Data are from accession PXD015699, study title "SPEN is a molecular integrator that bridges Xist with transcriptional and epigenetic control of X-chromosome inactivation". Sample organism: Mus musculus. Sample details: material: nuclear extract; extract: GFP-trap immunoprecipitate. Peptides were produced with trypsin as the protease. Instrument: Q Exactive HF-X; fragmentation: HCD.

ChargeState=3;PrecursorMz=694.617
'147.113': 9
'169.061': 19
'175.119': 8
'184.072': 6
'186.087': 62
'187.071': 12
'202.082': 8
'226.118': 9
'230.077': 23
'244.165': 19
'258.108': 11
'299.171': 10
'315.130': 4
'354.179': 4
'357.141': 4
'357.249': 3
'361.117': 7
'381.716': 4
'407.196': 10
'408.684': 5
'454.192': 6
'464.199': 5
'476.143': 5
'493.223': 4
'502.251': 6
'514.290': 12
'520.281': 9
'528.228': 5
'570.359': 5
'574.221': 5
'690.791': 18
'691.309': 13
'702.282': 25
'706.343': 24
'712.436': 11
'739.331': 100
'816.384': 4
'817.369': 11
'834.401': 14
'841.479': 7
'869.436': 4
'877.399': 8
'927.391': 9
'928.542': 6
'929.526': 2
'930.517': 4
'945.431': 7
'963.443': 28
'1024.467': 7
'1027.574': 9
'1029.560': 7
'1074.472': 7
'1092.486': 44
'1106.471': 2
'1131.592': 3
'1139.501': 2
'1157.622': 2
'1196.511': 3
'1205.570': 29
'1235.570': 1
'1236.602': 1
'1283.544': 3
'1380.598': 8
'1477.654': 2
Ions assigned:
175.119	y(1)
877.399	y(8)
1024.467	y(9)
1139.501	y(10)
1196.511	y(11)
1283.544	y(12)
1380.598	y(13)
1477.654	y(14)
739.331	y(14)^2
230.077	b(2)
361.117	b(3)
476.143	b(4)
202.082	a(2)
357.141	internal PSGD
454.192	internal PPSGD
Peptide: NDMDEPPSGDFGGDEEKSR, probability 99%
Modified residues: none
Intensity explained: 27%
Cleavages seen: 11 of 18
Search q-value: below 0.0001
From protein: Chromodomain-helicase-DNA-binding protein 4 (Chd4, Q6PDQ2)
Location: 571-589
Observed mass: 2080.829 Da